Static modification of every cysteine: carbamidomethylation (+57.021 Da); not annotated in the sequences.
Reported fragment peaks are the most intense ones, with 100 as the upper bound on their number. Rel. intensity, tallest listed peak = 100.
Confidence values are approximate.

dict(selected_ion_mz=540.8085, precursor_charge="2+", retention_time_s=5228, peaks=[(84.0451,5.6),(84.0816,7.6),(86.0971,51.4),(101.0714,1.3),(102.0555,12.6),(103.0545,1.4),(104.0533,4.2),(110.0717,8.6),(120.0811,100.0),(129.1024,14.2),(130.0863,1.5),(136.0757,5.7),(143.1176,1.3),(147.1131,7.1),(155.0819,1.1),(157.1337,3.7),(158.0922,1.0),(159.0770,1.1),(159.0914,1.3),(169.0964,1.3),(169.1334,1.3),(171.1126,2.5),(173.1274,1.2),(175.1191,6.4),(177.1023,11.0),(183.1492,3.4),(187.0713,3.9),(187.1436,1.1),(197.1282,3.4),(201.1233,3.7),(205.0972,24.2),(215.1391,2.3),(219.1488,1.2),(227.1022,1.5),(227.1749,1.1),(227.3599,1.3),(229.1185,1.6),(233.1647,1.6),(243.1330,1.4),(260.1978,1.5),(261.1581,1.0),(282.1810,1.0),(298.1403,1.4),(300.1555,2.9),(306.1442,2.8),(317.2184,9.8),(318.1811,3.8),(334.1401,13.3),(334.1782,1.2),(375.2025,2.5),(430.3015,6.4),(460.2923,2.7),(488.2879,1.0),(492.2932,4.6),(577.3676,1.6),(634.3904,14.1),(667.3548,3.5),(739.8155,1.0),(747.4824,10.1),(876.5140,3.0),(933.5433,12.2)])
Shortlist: {"FGELGFLGLK": "99%"}
Modifications: none; Elemental formula: C53H81N11O13; Theoretical neutral mass: 1079.6015 Da; Explained intensity: 82%; Protein: Acyl-CoA dehydrogenase (MXAN_3048, Q1D7W7); Protein positions: 48-57; Precursor neutral mass: 1079.602 Da; Residues whose order the peaks leave open: none
Fragment assignments:
84.0451,Imm-E-H2O
84.0816,Imm-K-NH3
86.0971,Imm-L/I
102.0555,Imm-E
120.0811,Imm-F
129.1024,y1-H2O
130.0863,y1-NH3
143.1176,internal-LG-CO
147.1131,y1
159.0770,internal-GE-CO
171.1126,internal-LG
177.1023,a2
187.0713,internal-GE
205.0972,b2
215.1391,internal-EL-CO
233.1647,internal-FL-CO
243.1330,internal-EL
260.1978,y2
261.1581,internal-FL
300.1555,internal-GEL
306.1442,a3
317.2184,y3
318.1811,internal-LGF
334.1401,b3
375.2025,internal-GFLG
430.3015,y4
577.3676,y5
634.3904,y6
747.4824,y7
876.5140,y8
933.5433,y9

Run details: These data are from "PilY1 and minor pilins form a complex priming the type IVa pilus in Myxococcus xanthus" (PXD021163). Biological source: Myxococcus xanthus DK 1622. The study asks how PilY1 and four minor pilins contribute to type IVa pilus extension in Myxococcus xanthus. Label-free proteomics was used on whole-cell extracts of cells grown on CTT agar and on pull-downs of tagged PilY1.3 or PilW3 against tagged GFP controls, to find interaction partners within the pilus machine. Experimental condition: strain: DK1622 derivative. Protease: trypsin. Spectra from Q Exactive.